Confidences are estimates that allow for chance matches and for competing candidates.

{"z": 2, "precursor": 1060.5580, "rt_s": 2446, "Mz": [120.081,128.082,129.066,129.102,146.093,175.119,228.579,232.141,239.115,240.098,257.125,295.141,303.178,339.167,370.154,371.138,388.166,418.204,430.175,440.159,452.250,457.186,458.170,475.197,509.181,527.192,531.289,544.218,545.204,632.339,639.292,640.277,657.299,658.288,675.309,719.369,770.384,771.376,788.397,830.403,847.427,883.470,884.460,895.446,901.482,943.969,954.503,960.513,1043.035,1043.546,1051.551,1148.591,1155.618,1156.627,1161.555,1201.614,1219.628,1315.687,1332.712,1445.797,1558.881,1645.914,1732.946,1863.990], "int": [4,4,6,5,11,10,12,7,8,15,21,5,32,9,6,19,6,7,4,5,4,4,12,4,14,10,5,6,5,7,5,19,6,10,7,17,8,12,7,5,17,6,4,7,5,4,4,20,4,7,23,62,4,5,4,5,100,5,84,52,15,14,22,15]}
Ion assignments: {"1219.628": "y12", "1332.712": "y13", "1148.591": "y11", "1445.797": "y14", "303.178": "y3", "1051.551": "p-H2O(2+)", "1732.946": "y17", "257.125": "b2", "960.513": "y9", "371.138": "b3-NH3", "847.427": "y8", "719.369": "y7", "1558.881": "y15", "240.098": "b2-NH3", "1863.990": "y18", "1645.914": "y16", "771.376": "b7-NH3", "458.170": "b4-NH3", "175.119": "y1", "658.288": "b6-NH3", "239.115": "b2-H2O", "770.384": "b7-H2O", "418.204": "y4", "1043.546": "y10-H2O", "632.339": "y6", "232.141": "y2", "675.309": "b6", "788.397": "b7", "657.299": "b6-H2O", "370.154": "b3-H2O", "388.166": "b3", "883.470": "b8-H2O", "544.218": "b5-H2O", "129.066": "internal-AG", "901.482": "b8", "1315.687": "y13-NH3", "545.204": "b5-NH3", "1201.614": "y12-H2O", "830.403": "y8-NH3", "531.289": "y5", "884.460": "b8-NH3", "475.197": "b4", "457.186": "b4-H2O", "954.503": "b9-H2O"}
Best match: QQMSSLLLASTLQSTLDAGR
ID confidence: secure, 99%
Competing matches: -
Theoretical neutral mass: 2119.0943 Da
Bond coverage: 17 of 19
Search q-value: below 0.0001
Order not shown by the fragments: S10-T11

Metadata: Source species: Homo sapiens. The sample: material: stress granule immunoprecipitate; genotype: FUS wild type; treatment: anti-GFP pull-down (GFP-G3BP1); stress: sodium arsenite 0.5 mM. The digestion used trypsin. Acquisition details: instrument Orbitrap Exploris 480, fragmentation HCD.